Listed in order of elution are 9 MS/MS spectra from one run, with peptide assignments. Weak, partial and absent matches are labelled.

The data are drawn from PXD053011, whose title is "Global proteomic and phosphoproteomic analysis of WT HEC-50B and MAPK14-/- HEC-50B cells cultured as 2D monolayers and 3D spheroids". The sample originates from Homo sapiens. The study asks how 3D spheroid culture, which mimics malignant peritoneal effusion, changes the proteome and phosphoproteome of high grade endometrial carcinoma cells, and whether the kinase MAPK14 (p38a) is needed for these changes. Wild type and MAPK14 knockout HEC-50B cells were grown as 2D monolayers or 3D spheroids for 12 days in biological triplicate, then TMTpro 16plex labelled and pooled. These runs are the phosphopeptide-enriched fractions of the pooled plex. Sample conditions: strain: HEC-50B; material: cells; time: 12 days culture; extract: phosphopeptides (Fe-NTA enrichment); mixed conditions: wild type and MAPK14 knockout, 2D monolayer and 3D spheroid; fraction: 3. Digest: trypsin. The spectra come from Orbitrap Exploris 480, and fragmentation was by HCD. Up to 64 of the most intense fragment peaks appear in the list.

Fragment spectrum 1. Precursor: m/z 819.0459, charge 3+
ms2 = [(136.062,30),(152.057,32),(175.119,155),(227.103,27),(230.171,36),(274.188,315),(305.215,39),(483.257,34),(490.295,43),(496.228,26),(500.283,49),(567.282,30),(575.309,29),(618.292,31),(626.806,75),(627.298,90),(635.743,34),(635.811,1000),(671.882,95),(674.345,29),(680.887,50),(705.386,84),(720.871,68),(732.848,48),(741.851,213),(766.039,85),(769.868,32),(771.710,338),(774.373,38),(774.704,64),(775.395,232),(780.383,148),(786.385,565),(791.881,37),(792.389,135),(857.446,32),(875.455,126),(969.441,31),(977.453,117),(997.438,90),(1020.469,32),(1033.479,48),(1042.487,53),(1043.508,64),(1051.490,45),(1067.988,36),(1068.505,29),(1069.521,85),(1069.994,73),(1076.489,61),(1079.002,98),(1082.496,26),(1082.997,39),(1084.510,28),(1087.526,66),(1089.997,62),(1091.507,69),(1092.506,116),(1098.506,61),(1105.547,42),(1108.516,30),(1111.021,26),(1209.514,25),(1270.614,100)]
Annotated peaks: 175.119 -> y1 +R | 274.188 -> y2 +V | 500.283 -> y4 +PE | 674.345 -> y6 +SS | 775.395 -> y7 +T | 977.453 -> y9 +SD | 567.282 -> y10^2+ +R | 1270.614 -> y11 +H | 635.811 -> y11^2+ | 741.851 -> y13^2+ +PD | 490.295 -> b2 +(tmtpro)-GQ | 705.386 -> b4 +SQ | 483.257 -> y4-NH3 | 626.806 -> y11-H2O^2+ | 627.298 -> y11-NH3^2+ | 732.848 -> y13-H2O^2+ | 875.455 -> b6-H3PO4 | 1087.526 -> b8-H3PO4 | 791.881 -> b12-H3PO4^2+ | 1042.487 -> b17-H3PO4^2+ | 786.385 -> parent-H3PO4^3+ | 227.103 -> internal PE | 496.228 -> internal DHRS | 305.215 -> intact tag
Top hit: (tmtpro)-GQSQTS(ph)PDHRSDTSSPEVR (confidence 0.90) or (tmtpro)-GQSQT(ph)SPDHRSDTSSPEVR (confidence 0.05)
Same sequence; the site is what is uncertain.
Precursor error: +2.5 ppm
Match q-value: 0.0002
Species: Homo sapiens

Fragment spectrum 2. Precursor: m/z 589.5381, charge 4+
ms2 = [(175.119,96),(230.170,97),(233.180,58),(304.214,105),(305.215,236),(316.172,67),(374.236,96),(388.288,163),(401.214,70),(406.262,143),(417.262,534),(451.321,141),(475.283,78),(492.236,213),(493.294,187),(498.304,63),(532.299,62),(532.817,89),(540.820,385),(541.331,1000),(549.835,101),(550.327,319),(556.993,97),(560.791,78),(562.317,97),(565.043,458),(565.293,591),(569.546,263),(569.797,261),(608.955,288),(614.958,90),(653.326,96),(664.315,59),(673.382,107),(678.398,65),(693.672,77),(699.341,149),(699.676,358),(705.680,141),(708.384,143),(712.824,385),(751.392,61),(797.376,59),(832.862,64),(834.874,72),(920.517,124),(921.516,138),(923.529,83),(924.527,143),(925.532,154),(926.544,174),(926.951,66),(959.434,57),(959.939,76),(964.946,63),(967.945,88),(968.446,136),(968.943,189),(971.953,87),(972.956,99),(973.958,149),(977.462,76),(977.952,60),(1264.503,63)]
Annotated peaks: 451.321 -> y1 +K(tmtpro) | 304.214 -> y2^2+ +R | 417.262 -> y4^2+ +PE | 406.262 -> b1 +(tmtpro)-T | 493.294 -> b2 +S | 653.326 -> b3 +C(cam) | 797.376 -> b5 +SG | 699.341 -> y8-NH3^2+ | 475.283 -> b2-H2O | 712.824 -> b11-H3PO4^2+ | 565.043 -> parent-H3PO4^4+ | 305.215 -> intact tag | 565.293 -> parent-H3PO4^4+ M+1
Top hit: (tmtpro)-TSC(cam)SGSGERES(ph)PERK(tmtpro) (confidence 0.90) or (tmtpro)-TSC(cam)SGS(ph)GERESPERK(tmtpro) (confidence 0.05)
Same sequence; the site is what is uncertain.
Precursor error: +2.1 ppm
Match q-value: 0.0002
Species: Homo sapiens

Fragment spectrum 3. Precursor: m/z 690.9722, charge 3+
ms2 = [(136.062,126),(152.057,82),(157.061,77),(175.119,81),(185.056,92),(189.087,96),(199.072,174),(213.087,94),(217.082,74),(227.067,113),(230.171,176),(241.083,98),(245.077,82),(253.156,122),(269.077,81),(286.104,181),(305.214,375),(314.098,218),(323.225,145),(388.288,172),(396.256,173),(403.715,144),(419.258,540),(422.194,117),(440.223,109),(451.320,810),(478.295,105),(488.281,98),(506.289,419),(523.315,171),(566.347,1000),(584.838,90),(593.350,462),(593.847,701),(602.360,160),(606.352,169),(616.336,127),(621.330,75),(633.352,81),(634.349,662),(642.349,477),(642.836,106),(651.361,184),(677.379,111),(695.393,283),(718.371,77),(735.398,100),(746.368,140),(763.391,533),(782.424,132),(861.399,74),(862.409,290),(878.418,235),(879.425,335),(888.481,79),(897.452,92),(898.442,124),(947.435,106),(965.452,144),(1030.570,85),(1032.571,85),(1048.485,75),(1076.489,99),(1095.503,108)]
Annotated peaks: 451.320 -> y1 +K(tmtpro) | 566.347 -> y2 +D | 695.393 -> y3 +E | 782.424 -> y4 +S | 897.452 -> y5 +D | 419.258 -> b1 +(tmtpro)-N | 506.289 -> b2 +S | 634.349 -> b3 +Q | 763.391 -> b4 +E | 878.418 -> b5 +D | 677.379 -> y3-H2O | 440.223 -> y5-H2O^2+ | 488.281 -> b2-H2O | 616.336 -> b3-H2O | 746.368 -> b4-NH3 | 861.399 -> b5-NH3 | 947.435 -> b6-H3PO4 | 1076.489 -> b7-H3PO4 | 478.295 -> a2 | 606.352 -> a3 | 735.398 -> a4 | 189.087 -> internal SE-CO | 199.072 -> internal SE-H2O | 217.082 -> internal SE | 227.067 -> internal ED-H2O | 245.077 -> internal ED | 305.214 -> intact tag
Top hit: (tmtpro)-NSQEDS(ph)EDSEDK(tmtpro) (confidence 0.85) or (tmtpro)-NSQEDSEDS(ph)EDK(tmtpro) (confidence 0.10)
Same sequence; the site is what is uncertain.
Precursor error: +1.2 ppm
Species: Homo sapiens

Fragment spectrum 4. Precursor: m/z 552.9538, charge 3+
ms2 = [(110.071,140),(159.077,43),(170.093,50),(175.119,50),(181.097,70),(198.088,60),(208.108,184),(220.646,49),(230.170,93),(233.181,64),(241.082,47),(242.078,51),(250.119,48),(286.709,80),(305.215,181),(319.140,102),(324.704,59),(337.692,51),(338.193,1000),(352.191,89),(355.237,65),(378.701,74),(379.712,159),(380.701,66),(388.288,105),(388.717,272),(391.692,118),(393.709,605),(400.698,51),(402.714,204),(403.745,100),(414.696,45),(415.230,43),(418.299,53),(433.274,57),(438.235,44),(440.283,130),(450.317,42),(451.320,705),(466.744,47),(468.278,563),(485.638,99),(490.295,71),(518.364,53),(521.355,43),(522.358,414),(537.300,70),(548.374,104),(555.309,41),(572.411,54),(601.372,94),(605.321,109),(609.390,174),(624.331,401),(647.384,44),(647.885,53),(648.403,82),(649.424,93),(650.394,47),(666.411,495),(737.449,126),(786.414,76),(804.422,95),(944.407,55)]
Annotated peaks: 451.320 -> y1 +K(tmtpro) | 522.358 -> y2 +A | 609.390 -> y3 +S | 666.411 -> y4 +G | 737.449 -> y5 +A | 468.278 -> b1 +(tmtpro)-Y | 555.309 -> b2 +S | 648.403 -> y4-H2O | 324.704 -> y4-H2O^2+ | 537.300 -> b2-H2O | 624.331 -> b3-H3PO4 | 440.283 -> a1 | 305.215 -> intact tag
Top hit: (tmtpro)-YSS(ph)PTAGSAK(tmtpro) (confidence 0.98)
Precursor error: -1.3 ppm
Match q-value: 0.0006
Species: Homo sapiens

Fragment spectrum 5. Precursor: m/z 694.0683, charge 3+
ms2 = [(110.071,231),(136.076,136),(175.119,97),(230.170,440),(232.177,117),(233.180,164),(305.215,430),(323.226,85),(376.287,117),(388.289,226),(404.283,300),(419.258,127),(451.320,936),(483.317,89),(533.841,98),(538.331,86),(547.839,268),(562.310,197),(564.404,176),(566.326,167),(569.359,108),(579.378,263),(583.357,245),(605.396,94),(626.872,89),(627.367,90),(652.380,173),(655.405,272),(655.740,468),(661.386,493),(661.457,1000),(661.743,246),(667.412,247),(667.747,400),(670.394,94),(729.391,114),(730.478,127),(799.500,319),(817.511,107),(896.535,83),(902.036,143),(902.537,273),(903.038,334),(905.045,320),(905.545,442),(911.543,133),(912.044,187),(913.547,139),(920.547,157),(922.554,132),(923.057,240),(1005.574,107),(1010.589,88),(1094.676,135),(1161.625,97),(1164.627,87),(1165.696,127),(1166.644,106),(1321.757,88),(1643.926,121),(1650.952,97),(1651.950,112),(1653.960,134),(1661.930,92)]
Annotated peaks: 451.320 -> y1 +K(tmtpro) | 564.404 -> y2 +L | 661.457 -> y3 +P | 404.283 -> b1 +(tmtpro)-V | 483.317 -> b3^2+ +K(tmtpro)E | 1094.676 -> b4 +E | 547.839 -> b4^2+ | 1165.696 -> b5 +A | 583.357 -> b5^2+ | 626.872 -> b6^2+ +S | 730.478 -> y4-H3PO4 | 817.511 -> y5-H3PO4 | 1321.757 -> b7-H3PO4 | 661.386 -> b7-H3PO4^2+ | 376.287 -> a1 | 305.215 -> intact tag
Top hit: (tmtpro)-VK(tmtpro)EEASS(ph)PLK(tmtpro) (confidence 0.99)
Precursor error: +1.5 ppm
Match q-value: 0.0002
Species: Homo sapiens

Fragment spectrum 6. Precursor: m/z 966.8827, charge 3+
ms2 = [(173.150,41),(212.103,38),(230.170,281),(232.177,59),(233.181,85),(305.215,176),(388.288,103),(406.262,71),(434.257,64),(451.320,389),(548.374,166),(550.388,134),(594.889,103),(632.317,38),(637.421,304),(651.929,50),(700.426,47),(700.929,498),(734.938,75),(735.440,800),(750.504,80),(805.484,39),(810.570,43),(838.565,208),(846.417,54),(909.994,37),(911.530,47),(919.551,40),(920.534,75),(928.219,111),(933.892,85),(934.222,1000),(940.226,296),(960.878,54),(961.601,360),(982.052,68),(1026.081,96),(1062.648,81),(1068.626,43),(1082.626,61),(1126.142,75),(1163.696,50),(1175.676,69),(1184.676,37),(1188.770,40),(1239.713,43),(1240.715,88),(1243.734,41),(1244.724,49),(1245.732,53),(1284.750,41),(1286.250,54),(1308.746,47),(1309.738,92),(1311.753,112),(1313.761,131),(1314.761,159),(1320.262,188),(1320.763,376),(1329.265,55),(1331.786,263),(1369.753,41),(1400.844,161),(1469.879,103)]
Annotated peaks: 451.320 -> y1 +K(tmtpro) | 550.388 -> y2 +V | 637.421 -> y3 +S | 750.504 -> y4 +I | 961.601 -> y6 +PN | 1062.648 -> y7 +T | 1163.696 -> y8 +T | 1331.786 -> y10 +PA | 406.262 -> b1 +(tmtpro)-T | 838.565 -> b2 +K(tmtpro) | 1188.770 -> b5 +PPR | 594.889 -> b5^2+ | 1400.844 -> b7 +PD | 700.929 -> b7^2+ | 1314.761 -> y10-NH3 | 982.052 -> y16-H3PO4^2+ | 1469.879 -> b8-H3PO4 | 735.440 -> b8-H3PO4^2+ | 909.994 -> b11-H2O^2+ | 920.534 -> b12-H3PO4^2+ | 1026.081 -> b14-H3PO4^2+ | 1082.626 -> b15-H3PO4^2+ | 1126.142 -> b16-H3PO4^2+ | 1175.676 -> b17-H3PO4^2+ | 810.570 -> a2 | 934.222 -> parent-H3PO4^3+ | 960.878 -> parent-H2O^3+ | 212.103 -> internal PN | 305.215 -> intact tag
Top hit: (tmtpro)-TK(tmtpro)PPRPDS(ph)PATTPNISVK(tmtpro) (confidence 0.99)
Precursor error: +2.2 ppm
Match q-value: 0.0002
Species: Homo sapiens

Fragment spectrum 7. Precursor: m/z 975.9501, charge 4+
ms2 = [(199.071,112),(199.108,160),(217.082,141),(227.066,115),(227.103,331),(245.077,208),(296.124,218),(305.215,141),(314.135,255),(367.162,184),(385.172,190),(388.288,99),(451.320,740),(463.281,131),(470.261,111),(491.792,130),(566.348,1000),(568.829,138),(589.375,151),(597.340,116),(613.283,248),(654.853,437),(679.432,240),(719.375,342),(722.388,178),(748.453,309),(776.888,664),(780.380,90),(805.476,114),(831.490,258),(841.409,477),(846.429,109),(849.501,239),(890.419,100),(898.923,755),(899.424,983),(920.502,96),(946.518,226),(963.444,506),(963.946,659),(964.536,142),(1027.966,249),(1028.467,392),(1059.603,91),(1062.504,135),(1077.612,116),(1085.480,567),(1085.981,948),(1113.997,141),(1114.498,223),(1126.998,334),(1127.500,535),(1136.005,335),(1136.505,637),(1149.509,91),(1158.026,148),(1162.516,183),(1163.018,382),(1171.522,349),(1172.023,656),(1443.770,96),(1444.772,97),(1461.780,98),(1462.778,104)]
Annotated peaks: 451.320 -> y1 +K(tmtpro) | 566.348 -> y2 +D | 679.432 -> y3 +L | 846.429 -> y4 +S(ph) | 1062.504 -> y6 +DT | 780.380 -> y11^2+ | 589.375 -> b3 +(tmtpro)-GAR | 463.281 -> b7^2+ | 491.792 -> b8^2+ +G | 568.829 -> b10^2+ +PG | 597.340 -> b11^2+ +G | 654.853 -> b12^2+ +D | 719.375 -> b13^2+ +E | 776.888 -> b14^2+ +D | 841.409 -> b15^2+ +E | 898.923 -> b16^2+ +D | 963.444 -> b17^2+ +E | 1027.966 -> b18^2+ +E | 1085.480 -> b19^2+ +D | 1136.005 -> b20^2+ +T | 1171.522 -> b21^2+ +A | 748.453 -> y4-H3PO4 | 849.501 -> y5-H3PO4 | 964.536 -> y6-H3PO4 | 1077.612 -> y7-H3PO4 | 1461.780 -> y11-H3PO4 | 1126.998 -> b20-H2O^2+ | 1127.500 -> b20-NH3^2+ | 1162.516 -> b21-H2O^2+ | 1163.018 -> b21-NH3^2+ | 199.071 -> internal DT-H2O | 199.108 -> internal PE-CO | 217.082 -> internal DT | 227.066 -> internal DE-H2O | 227.103 -> internal PE | 245.077 -> internal DE | 296.124 -> internal PES-H2O | 314.135 -> internal PES | 385.172 -> internal DTAP | 613.283 -> internal PESALD | 305.215 -> intact tag | 899.424 -> b16^2+ M+1 | 963.946 -> b17^2+ M+1 | 1028.467 -> b18^2+ M+1 | 1085.981 -> b19^2+ M+1 | 1136.505 -> b20^2+ M+1 | 1172.023 -> b21^2+ M+1 | 1462.778 -> y11-H3PO4 M+1
Top hit: (tmtpro)-GARPPAAGPGGDEDEDEEDTAPESALDTS(ph)LDK(tmtpro) (confidence 0.98)
Precursor error: -0.2 ppm
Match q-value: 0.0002
Species: Homo sapiens

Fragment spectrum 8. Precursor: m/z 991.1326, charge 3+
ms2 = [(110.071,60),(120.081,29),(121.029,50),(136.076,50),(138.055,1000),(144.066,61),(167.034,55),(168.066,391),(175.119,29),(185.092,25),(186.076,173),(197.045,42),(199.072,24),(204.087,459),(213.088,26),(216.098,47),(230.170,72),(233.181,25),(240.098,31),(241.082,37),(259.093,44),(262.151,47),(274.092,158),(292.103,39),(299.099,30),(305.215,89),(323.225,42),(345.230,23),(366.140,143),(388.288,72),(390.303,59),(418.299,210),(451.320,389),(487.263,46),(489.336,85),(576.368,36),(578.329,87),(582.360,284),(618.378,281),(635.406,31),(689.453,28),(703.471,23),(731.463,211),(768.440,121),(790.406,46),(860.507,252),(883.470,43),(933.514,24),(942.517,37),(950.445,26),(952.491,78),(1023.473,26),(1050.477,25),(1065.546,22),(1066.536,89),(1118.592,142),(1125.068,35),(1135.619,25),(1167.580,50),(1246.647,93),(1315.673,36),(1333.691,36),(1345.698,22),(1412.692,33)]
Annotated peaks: 451.320 -> y1 +K(tmtpro) | 582.360 -> y2 +M | 768.440 -> y3 +W | 883.470 -> y4 +D | 418.299 -> b1 +(tmtpro)-I | 489.336 -> b2 +A | 618.378 -> b3 +E | 731.463 -> b4 +L | 860.507 -> b5 +E | 1118.592 -> b7 +EE | 1246.647 -> b8 +Q | 1333.691 -> b9 +S | 952.491 -> y5-H3PO4 | 1066.536 -> y6-H3PO4 | 1167.580 -> y7-H3PO4 | 1412.692 -> y10-H3PO4 | 1315.673 -> b9-H2O | 390.303 -> a1 | 703.471 -> a4 | 305.215 -> intact tag
Top hit: (tmtpro)-IAELEEEQSQGSTTNS(ph)DWMK(tmtpro) (confidence 0.98)
Precursor error: -1.9 ppm
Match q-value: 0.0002
Species: Homo sapiens

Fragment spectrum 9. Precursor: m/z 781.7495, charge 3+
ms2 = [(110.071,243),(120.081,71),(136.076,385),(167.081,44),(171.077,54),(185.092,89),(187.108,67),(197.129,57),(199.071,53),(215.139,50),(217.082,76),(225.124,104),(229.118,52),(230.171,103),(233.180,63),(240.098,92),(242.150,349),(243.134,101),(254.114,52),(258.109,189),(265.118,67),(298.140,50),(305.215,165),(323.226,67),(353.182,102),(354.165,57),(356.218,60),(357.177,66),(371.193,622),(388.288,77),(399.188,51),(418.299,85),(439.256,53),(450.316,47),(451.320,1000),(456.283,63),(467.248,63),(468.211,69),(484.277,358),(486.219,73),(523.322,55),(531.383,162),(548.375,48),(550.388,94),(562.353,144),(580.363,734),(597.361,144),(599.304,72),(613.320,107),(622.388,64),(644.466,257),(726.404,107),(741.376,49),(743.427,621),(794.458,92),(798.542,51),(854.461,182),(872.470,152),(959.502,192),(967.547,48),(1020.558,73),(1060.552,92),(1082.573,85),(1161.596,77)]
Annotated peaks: 451.320 -> y1 +K(tmtpro) | 550.388 -> y2 +V | 794.458 -> y4 +DE | 1020.558 -> y6 +PE | 418.299 -> b1 +(tmtpro)-L | 531.383 -> b2 +L | 644.466 -> b3 +L | 798.542 -> b5 +PG | 305.215 -> intact tag
Top hit: (tmtpro)-LLLPGSS(ph)PSSPEDEVK(tmtpro) (confidence 0.70) or (tmtpro)-LLLPGS(ph)SPSSPEDEVK(tmtpro) (confidence 0.15) or (tmtpro)-LLLPGSSPSS(ph)PEDEVK(tmtpro) (confidence 0.10)
Same sequence; the site is what is uncertain.
Species: Homo sapiens